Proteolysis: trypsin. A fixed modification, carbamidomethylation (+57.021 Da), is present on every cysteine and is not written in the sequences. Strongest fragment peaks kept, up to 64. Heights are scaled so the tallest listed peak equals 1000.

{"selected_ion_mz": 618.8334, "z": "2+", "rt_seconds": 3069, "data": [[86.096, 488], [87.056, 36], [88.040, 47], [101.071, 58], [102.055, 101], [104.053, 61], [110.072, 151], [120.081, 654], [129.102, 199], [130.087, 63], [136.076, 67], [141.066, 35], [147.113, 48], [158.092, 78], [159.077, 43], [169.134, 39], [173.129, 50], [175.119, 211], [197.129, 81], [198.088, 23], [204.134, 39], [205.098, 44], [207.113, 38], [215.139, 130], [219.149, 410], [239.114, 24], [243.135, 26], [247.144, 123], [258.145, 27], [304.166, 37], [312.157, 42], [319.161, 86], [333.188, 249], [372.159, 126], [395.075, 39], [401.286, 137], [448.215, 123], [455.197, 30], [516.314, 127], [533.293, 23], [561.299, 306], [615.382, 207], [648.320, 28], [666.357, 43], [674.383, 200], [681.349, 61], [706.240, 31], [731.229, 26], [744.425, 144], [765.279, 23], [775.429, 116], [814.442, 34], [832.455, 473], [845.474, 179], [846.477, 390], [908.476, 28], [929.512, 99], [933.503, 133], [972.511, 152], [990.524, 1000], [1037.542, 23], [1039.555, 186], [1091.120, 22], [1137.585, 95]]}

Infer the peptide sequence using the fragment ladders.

Precursor m/z 618.8334 at 2+ works out to 1235.652 Da neutral mass.

y-ion series, C-terminus onward, starting at 19.018 (water plus a proton):
y1 175.119: +156.101 = R
y3 333.188: +158.069 = a gap, perhaps A + S, or G + T
y4 448.215: +115.027 = D
y5 561.299: +113.084 = L/I
y6 674.383: +113.084 = L/I
y7 775.429: +101.046 = T
y8 832.455: +57.026 = G
y9 933.503: +101.048 = T
y10 990.524: +57.021 = G
y11 1137.585: +147.061 = F
From the end of the y ladder to the whole peptide (MH+): 99.07 = V

b series, read from the N-terminus, beginning at a proton (1.007):
b2 247.144: +246.137 = a gap, perhaps F + V
b3 304.166: +57.022 = G

Sequence with mass gaps: VFGTGTLLD{158.069}R. I and L are not distinguished.

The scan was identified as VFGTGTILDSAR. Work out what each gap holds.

The gap of 158.069 is SA, calculated 158.069.
Calculated mass 1235.651 Da; observed 1235.652 Da.

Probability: 99%
Ions assigned:
y1	175.12
y3	333.19
y4	448.22
y5	561.30
y6	674.38
y7	775.43
y8	832.46
y9	933.50
y10	990.52
y11	1137.59
b2	247.14
b3	304.17
y1-NH3	158.09
y8-H2O	814.44
y10-H2O	972.51
a2	219.15
int GT-H2O	141.07
int GT	159.08
int TI-H2O	197.13
int FG	205.10
int TI	215.14
imm. L/I	86.10
imm. D	88.04
imm. F	120.08